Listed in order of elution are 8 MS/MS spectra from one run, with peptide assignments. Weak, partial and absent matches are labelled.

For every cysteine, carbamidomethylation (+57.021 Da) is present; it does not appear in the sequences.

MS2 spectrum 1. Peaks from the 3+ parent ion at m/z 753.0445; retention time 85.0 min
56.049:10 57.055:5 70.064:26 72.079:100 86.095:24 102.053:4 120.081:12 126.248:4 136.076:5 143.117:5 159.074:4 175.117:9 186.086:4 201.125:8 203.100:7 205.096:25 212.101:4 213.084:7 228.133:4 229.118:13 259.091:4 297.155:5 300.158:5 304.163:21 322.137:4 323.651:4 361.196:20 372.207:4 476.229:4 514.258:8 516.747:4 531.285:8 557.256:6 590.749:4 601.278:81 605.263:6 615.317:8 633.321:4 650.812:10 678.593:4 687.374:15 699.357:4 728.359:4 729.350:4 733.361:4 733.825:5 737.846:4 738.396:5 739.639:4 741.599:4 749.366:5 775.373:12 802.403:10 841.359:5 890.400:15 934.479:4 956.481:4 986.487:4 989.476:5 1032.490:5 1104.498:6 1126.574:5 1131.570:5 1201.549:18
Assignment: DLASGN[Deamidated]GINIAVVTEDGVDIQR - toss-up, 60% / DLASGNGIN[Deamidated]IAVVTEDGVDIQR - long shot, 25% / something else - long shot, 15%
Organism: Haloferax mediterranei
Precursor neutral mass: 2256.112 Da
Fragment assignments (first sequence):
56.049 10 n/a
57.055 5 n/a
70.064 26 n/a
72.079 100 imm. V
86.095 24 imm. L/I
102.053 4 n/a
120.081 12 n/a
126.248 4 n/a
136.076 5 n/a
143.117 5 n/a
159.074 4 n/a
175.117 9 y1
186.086 4 n/a
201.125 8 a2
203.100 7 n/a
205.096 25 n/a
212.101 4 n/a
213.084 7 n/a
228.133 4 n/a
229.118 13 b2
259.091 4 n/a
297.155 5 n/a
300.158 5 b3
304.163 21 n/a
322.137 4 n/a
323.651 4 n/a
361.196 20 n/a
372.207 4 n/a
476.229 4 n/a
514.258 8 y4-NH3
516.747 4 y9²⁺
531.285 8 y4
557.256 6 n/a
590.749 4 n/a
601.278 81 n/a
605.263 6 n/a
615.317 8 n/a
633.321 4 n/a
650.812 10 n/a
678.593 4 n/a
687.374 15 y6
699.357 4 y13-NH3²⁺
728.359 4 n/a
729.350 4 b8
733.361 4 n/a
733.825 5 n/a
737.846 4 n/a
738.396 5 n/a
739.639 4 n/a
741.599 4 n/a
749.366 5 n/a
775.373 12 n/a
802.403 10 y7
841.359 5 n/a
890.400 15 n/a
934.479 4 n/a
956.481 4 b10
986.487 4 n/a
989.476 5 n/a
1032.490 5 y9
1104.498 6 n/a
1126.574 5 b12
1131.570 5 y10
1201.549 18 n/a

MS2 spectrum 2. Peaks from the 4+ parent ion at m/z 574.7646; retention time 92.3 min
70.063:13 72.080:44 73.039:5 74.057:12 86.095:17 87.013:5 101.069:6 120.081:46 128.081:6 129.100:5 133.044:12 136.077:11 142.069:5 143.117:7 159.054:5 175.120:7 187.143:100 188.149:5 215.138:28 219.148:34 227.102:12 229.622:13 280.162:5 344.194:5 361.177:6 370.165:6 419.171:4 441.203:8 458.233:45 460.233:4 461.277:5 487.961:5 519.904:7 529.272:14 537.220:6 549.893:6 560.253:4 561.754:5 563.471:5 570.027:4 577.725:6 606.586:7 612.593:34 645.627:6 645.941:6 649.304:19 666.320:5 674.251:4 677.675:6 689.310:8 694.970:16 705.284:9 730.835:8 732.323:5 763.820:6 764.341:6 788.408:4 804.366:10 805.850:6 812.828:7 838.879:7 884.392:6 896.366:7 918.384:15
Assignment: TLFVPETVGTVDYFCAPGER, carrying a calcium ion in place of two protons (+37.947 Da) at an undetermined site - toss-up, 40% / something else - toss-up, 60%
Precursor neutral mass: 2295.029 Da
Fragment assignments:
70.063 13 imm. P
72.080 44 imm. V
73.039 5 n/a
74.057 12 n/a
86.095 17 imm. L/I
87.013 5 n/a
101.069 6 n/a
120.081 46 imm. F
128.081 6 n/a
129.100 5 n/a
133.044 12 imm. C(cam)
136.077 11 imm. Y
142.069 5 n/a
143.117 7 n/a
159.054 5 n/a
175.120 7 y1
187.143 100 a2
188.149 5 a2+i
215.138 28 b2
219.148 34 n/a
227.102 12 PE internal
229.622 13 y4²⁺
280.162 5 n/a
344.194 5 b3-H2O
361.177 6 y3
370.165 6 n/a
419.171 4 n/a
441.203 8 y4-NH3
458.233 45 y4
460.233 4 n/a
461.277 5 b4
487.961 5 n/a
519.904 7 n/a
529.272 14 y5
537.220 6 n/a
549.893 6 n/a
560.253 4 n/a
561.754 5 n/a
563.471 5 n/a
570.027 4 n/a
577.725 6 n/a
606.586 7 n/a
612.593 34 n/a
645.627 6 n/a
645.941 6 n/a
649.304 19 n/a
666.320 5 n/a
674.251 4 n/a
677.675 6 n/a
689.310 8 y6
694.970 16 n/a
705.284 9 y12²⁺
730.835 8 n/a
732.323 5 n/a
763.820 6 n/a
764.341 6 n/a
788.408 4 b7
804.366 10 n/a
805.850 6 n/a
812.828 7 n/a
838.879 7 n/a
884.392 6 n/a
896.366 7 n/a
918.384 15 y16²⁺

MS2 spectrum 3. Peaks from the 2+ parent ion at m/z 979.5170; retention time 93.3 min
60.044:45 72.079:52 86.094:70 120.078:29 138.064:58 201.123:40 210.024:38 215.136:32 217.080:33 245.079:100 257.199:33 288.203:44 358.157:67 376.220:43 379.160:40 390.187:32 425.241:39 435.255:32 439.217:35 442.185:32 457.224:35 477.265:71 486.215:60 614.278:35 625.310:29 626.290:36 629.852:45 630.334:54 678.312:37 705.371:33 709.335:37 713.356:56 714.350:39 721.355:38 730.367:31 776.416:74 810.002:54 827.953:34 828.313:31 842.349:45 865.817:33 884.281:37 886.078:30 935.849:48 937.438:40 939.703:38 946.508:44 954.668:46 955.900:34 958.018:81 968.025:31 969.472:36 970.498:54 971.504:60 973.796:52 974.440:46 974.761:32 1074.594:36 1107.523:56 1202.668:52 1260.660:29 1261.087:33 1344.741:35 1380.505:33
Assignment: DELQQVK[Carbamyl]QGIADLTTQK - very likely, 90%
Backbone bonds with an ion: 11 of 16
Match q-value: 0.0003
Organism: Haloferax mediterranei
Precursor neutral mass: 1957.019 Da
Fragment assignments:
60.044 45 n/a
72.079 52 imm. V
86.094 70 imm. L/I
120.078 29 n/a
138.064 58 n/a
201.123 40 n/a
210.024 38 n/a
215.136 32 n/a
217.080 33 a2
245.079 100 b2
257.199 33 n/a
288.203 44 n/a
358.157 67 b3
376.220 43 y3
379.160 40 n/a
390.187 32 n/a
425.241 39 n/a
435.255 32 n/a
439.217 35 n/a
442.185 32 n/a
457.224 35 n/a
477.265 71 y4
486.215 60 b4
614.278 35 b5
625.310 29 n/a
626.290 36 n/a
629.852 45 n/a
630.334 54 n/a
678.312 37 n/a
705.371 33 y6
709.335 37 n/a
713.356 56 b6
714.350 39 n/a
721.355 38 n/a
730.367 31 n/a
776.416 74 y7
810.002 54 n/a
827.953 34 n/a
828.313 31 n/a
842.349 45 n/a
865.817 33 n/a
884.281 37 n/a
886.078 30 n/a
935.849 48 n/a
937.438 40 n/a
939.703 38 n/a
946.508 44 y9
954.668 46 n/a
955.900 34 n/a
958.018 81 n/a
968.025 31 n/a
969.472 36 n/a
970.498 54 precursor-H2O²⁺
971.504 60 n/a
973.796 52 n/a
974.440 46 n/a
974.761 32 n/a
1074.594 36 y10
1107.523 56 n/a
1202.668 52 n/a
1260.660 29 n/a
1261.087 33 n/a
1344.741 35 y12
1380.505 33 n/a

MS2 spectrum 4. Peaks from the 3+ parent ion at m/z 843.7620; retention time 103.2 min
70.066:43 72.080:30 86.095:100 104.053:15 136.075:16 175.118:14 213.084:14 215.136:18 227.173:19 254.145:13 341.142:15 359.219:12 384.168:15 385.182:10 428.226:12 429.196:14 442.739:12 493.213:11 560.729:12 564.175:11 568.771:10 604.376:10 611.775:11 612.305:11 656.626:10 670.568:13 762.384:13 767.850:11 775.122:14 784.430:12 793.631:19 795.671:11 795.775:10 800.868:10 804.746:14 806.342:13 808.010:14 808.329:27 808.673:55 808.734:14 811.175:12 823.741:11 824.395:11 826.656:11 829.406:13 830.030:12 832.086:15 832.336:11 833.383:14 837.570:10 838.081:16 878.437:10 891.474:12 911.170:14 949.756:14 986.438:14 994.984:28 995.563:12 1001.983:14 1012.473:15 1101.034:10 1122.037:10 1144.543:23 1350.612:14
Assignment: LEGELPEGATATDLVLHVTEQLR + a potassium ion in place of a proton (+37.956 Da) (site open) - long shot, 35% / something else - likely, 65%
Precursor neutral mass: 2528.264 Da
Fragment assignments:
70.066 43 imm. P
72.080 30 imm. V
86.095 100 imm. L/I
104.053 15 n/a
136.075 16 n/a
175.118 14 y1
213.084 14 n/a
215.136 18 a2
227.173 19 n/a
254.145 13 n/a
341.142 15 n/a
359.219 12 n/a
384.168 15 n/a
385.182 10 n/a
428.226 12 n/a
429.196 14 b4
442.739 12 n/a
493.213 11 n/a
560.729 12 n/a
564.175 11 n/a
568.771 10 n/a
604.376 10 n/a
611.775 11 n/a
612.305 11 n/a
656.626 10 n/a
670.568 13 n/a
762.384 13 n/a
767.850 11 n/a
775.122 14 n/a
784.430 12 n/a
793.631 19 n/a
795.671 11 n/a
795.775 10 n/a
800.868 10 n/a
804.746 14 n/a
806.342 13 b7
808.010 14 n/a
808.329 27 n/a
808.673 55 n/a
808.734 14 n/a
811.175 12 n/a
823.741 11 n/a
824.395 11 n/a
826.656 11 n/a
829.406 13 n/a
830.030 12 n/a
832.086 15 n/a
832.336 11 n/a
833.383 14 n/a
837.570 10 n/a
838.081 16 precursor-NH3³⁺
878.437 10 n/a
891.474 12 n/a
911.170 14 n/a
949.756 14 n/a
986.438 14 n/a
994.984 28 n/a
995.563 12 y8
1001.983 14 n/a
1012.473 15 n/a
1101.034 10 n/a
1122.037 10 n/a
1144.543 23 n/a
1350.612 14 n/a

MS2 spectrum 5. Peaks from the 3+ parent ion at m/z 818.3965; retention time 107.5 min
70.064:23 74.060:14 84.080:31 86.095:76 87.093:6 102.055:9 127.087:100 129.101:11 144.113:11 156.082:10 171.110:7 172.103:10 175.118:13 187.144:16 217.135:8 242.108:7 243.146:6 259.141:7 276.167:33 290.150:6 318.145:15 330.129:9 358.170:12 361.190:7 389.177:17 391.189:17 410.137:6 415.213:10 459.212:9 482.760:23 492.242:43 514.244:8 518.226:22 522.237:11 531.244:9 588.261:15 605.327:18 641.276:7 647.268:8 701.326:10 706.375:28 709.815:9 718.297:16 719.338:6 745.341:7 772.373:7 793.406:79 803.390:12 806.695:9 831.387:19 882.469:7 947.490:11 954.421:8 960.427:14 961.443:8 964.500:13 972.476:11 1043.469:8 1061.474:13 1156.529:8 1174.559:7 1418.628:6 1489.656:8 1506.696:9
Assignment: GPYAEEAIETLEDAK[Carbamyl]STITDTR - very likely, 90%
Backbone bonds with an ion: 18 of 21
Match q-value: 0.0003
Organism: Haloferax mediterranei
Precursor neutral mass: 2452.168 Da
Fragment assignments:
70.064 23 imm. P
74.060 14 imm. T
84.080 31 n/a
86.095 76 imm. L/I
87.093 6 n/a
102.055 9 imm. E
127.087 100 a2
129.101 11 n/a
144.113 11 n/a
156.082 10 n/a
171.110 7 n/a
172.103 10 n/a
175.118 13 y1
187.144 16 n/a
217.135 8 n/a
242.108 7 n/a
243.146 6 AK[Carbamyl] internal
259.141 7 y2-NH3
276.167 33 y2
290.150 6 a3
318.145 15 b3
330.129 9 AEE internal
358.170 12 DAK[Carbamyl] internal
361.190 7 n/a
389.177 17 b4
391.189 17 y3
410.137 6 n/a
415.213 10 n/a
459.212 9 n/a
482.760 23 y8²⁺
492.242 43 y4
514.244 8 n/a
518.226 22 b5
522.237 11 n/a
531.244 9 n/a
588.261 15 n/a
605.327 18 y5
641.276 7 n/a
647.268 8 b6
701.326 10 n/a
706.375 28 y6
709.815 9 n/a
718.297 16 b7
719.338 6 n/a
745.341 7 n/a
772.373 7 n/a
793.406 79 y7
803.390 12 y14-NH3²⁺
806.695 9 n/a
831.387 19 b8
882.469 7 n/a
947.490 11 y8-NH3
954.421 8 n/a
960.427 14 b9
961.443 8 n/a
964.500 13 y8
972.476 11 b18-H2O²⁺
1043.469 8 b10-H2O
1061.474 13 b10
1156.529 8 n/a
1174.559 7 b11
1418.628 6 b13
1489.656 8 b14
1506.696 9 n/a

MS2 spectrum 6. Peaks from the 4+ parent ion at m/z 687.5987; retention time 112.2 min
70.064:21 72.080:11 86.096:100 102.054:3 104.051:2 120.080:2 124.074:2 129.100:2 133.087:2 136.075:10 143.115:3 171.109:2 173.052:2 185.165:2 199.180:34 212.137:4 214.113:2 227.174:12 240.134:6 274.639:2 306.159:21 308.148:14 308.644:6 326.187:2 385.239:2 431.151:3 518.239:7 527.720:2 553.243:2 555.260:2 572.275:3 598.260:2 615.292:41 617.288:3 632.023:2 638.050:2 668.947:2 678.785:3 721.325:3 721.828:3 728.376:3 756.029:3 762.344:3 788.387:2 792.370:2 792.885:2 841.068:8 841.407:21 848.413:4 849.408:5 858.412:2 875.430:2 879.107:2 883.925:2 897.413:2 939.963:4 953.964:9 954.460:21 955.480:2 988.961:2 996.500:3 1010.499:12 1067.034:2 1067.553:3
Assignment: LIGTVTGEVYPIEDGIPNLLPPDMR, carrying a calcium ion in place of two protons (+37.947 Da) at an undetermined site - toss-up, 40% / something else - toss-up, 60%
Precursor neutral mass: 2746.366 Da
Fragment assignments:
70.064 21 imm. P
72.080 11 imm. V
86.096 100 imm. L/I
102.054 3 imm. E
104.051 2 imm. M
120.080 2 n/a
124.074 2 n/a
129.100 2 n/a
133.087 2 n/a
136.075 10 imm. Y
143.115 3 n/a
171.109 2 n/a
173.052 2 n/a
185.165 2 n/a
199.180 34 a2
212.137 4 n/a
214.113 2 n/a
227.174 12 b2
240.134 6 n/a
274.639 2 n/a
306.159 21 y2
308.148 14 y5²⁺
308.644 6 n/a
326.187 2 n/a
385.239 2 b4
431.151 3 n/a
518.239 7 y4
527.720 2 n/a
553.243 2 n/a
555.260 2 n/a
572.275 3 n/a
598.260 2 y5-NH3
615.292 41 y5
617.288 3 n/a
632.023 2 n/a
638.050 2 n/a
668.947 2 n/a
678.785 3 n/a
721.325 3 n/a
721.828 3 n/a
728.376 3 y6
756.029 3 n/a
762.344 3 n/a
788.387 2 n/a
792.370 2 n/a
792.885 2 n/a
841.068 8 n/a
841.407 21 n/a
848.413 4 n/a
849.408 5 y15-NH3²⁺
858.412 2 n/a
875.430 2 n/a
879.107 2 n/a
883.925 2 n/a
897.413 2 n/a
939.963 4 n/a
953.964 9 n/a
954.460 21 n/a
955.480 2 n/a
988.961 2 y17²⁺
996.500 3 n/a
1010.499 12 n/a
1067.034 2 n/a
1067.553 3 n/a

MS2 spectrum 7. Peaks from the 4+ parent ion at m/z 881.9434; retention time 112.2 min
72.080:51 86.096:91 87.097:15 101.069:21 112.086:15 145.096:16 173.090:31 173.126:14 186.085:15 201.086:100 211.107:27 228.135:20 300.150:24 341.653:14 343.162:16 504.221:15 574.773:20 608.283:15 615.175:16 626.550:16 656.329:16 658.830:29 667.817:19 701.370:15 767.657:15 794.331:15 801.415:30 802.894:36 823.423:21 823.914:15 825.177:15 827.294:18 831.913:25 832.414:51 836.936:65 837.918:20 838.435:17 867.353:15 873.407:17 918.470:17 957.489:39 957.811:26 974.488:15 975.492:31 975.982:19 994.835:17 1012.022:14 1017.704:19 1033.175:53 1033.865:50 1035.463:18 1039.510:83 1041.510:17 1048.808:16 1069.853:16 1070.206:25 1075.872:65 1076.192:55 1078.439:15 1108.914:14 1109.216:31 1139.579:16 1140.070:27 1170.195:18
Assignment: AEVQDIDEIIVSLGANYAAEQDQTTAIEALRR and a sodium ion in place of a proton (+21.982 Da), position not fixed by the fragments - toss-up, 40% / something else - toss-up, 60%
Precursor neutral mass: 3523.744 Da
Fragment assignments:
72.080 51 imm. V
86.096 91 imm. L/I
87.097 15 n/a
101.069 21 n/a
112.086 15 imm. R-NH3
145.096 16 n/a
173.090 31 a2
173.126 14 n/a
186.085 15 AN internal
201.086 100 b2
211.107 27 n/a
228.135 20 VQ internal
300.150 24 b3
341.653 14 n/a
343.162 16 VQD internal
504.221 15 n/a
574.773 20 n/a
608.283 15 n/a
615.175 16 n/a
626.550 16 n/a
656.329 16 b6
658.830 29 n/a
667.817 19 n/a
701.370 15 y12²⁺
767.657 15 n/a
794.331 15 n/a
801.415 30 y14²⁺
802.894 36 n/a
823.423 21 n/a
823.914 15 n/a
825.177 15 n/a
827.294 18 n/a
831.913 25 n/a
832.414 51 n/a
836.936 65 y15²⁺
837.918 20 n/a
838.435 17 n/a
867.353 15 n/a
873.407 17 n/a
918.470 17 y16²⁺
957.489 39 n/a
957.811 26 n/a
974.488 15 n/a
975.492 31 y17²⁺
975.982 19 n/a
994.835 17 y27³⁺
1012.022 14 n/a
1017.704 19 n/a
1033.175 53 y28³⁺
1033.865 50 n/a
1035.463 18 b9
1039.510 83 y19²⁺
1041.510 17 n/a
1048.808 16 n/a
1069.853 16 n/a
1070.206 25 n/a
1075.872 65 y29³⁺
1076.192 55 n/a
1078.439 15 n/a
1108.914 14 y30³⁺
1109.216 31 n/a
1139.579 16 y21²⁺
1140.070 27 n/a
1170.195 18 n/a

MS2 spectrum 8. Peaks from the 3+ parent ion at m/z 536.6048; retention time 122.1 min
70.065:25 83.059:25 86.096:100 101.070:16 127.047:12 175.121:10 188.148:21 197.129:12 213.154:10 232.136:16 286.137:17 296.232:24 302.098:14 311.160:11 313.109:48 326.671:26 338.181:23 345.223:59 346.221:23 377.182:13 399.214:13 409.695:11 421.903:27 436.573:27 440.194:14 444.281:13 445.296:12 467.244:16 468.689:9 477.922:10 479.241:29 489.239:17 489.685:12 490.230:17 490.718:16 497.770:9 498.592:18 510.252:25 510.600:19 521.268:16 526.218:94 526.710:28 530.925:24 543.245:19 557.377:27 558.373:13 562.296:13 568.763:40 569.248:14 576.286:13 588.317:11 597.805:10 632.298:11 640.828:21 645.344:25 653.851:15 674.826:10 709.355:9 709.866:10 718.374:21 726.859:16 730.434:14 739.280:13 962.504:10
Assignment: GDELAELLGDLVIGR with a calcium ion in place of two protons (+37.947 Da) (unlocalised) - toss-up, 40% / something else - toss-up, 60%
Precursor neutral mass: 1606.793 Da
Fragment assignments:
70.065 25 n/a
83.059 25 n/a
86.096 100 imm. L/I
101.070 16 n/a
127.047 12 n/a
175.121 10 y1
188.148 21 n/a
197.129 12 n/a
213.154 10 n/a
232.136 16 y2
286.137 17 LGD internal
296.232 24 n/a
302.098 14 b3
311.160 11 n/a
313.109 48 n/a
326.671 26 n/a
338.181 23 n/a
345.223 59 y3
346.221 23 n/a
377.182 13 n/a
399.214 13 n/a
409.695 11 n/a
421.903 27 n/a
436.573 27 n/a
440.194 14 n/a
444.281 13 n/a
445.296 12 n/a
467.244 16 n/a
468.689 9 n/a
477.922 10 n/a
479.241 29 n/a
489.239 17 n/a
489.685 12 n/a
490.230 17 n/a
490.718 16 n/a
497.770 9 n/a
498.592 18 n/a
510.252 25 n/a
510.600 19 n/a
521.268 16 n/a
526.218 94 n/a
526.710 28 n/a
530.925 24 precursor-NH3³⁺
543.245 19 n/a
557.377 27 y5
558.373 13 n/a
562.296 13 n/a
568.763 40 n/a
569.248 14 n/a
576.286 13 n/a
588.317 11 y11-H2O²⁺
597.805 10 n/a
632.298 11 n/a
640.828 21 n/a
645.344 25 y12-NH3²⁺
653.851 15 y12²⁺
674.826 10 n/a
709.355 9 n/a
709.866 10 y13-NH3²⁺
718.374 21 y13²⁺
726.859 16 n/a
730.434 14 n/a
739.280 13 n/a
962.504 10 n/a

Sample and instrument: Sample source (organism): Haloferax mediterranei ATCC 33500. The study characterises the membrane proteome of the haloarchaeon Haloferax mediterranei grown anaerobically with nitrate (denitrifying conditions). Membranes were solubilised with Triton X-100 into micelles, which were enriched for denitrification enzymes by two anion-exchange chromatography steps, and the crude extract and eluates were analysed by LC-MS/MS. The sample: strain: R-4 (ATCC 33500); material: membrane fraction (detergent micelles); genotype: wild type; treatment: anaerobic with 50 mM nitrate (denitrifying); time: 6 days anaerobic incubation; medium: 20% salt water with 0.5% yeast extract; extract: Triton X-100 solubilised membrane proteins; method: reversed-phase peptide LC, positive ESI QTOF, Auto MS/MS. Proteolytic enzyme: trypsin. Ion dissociation was performed by CID.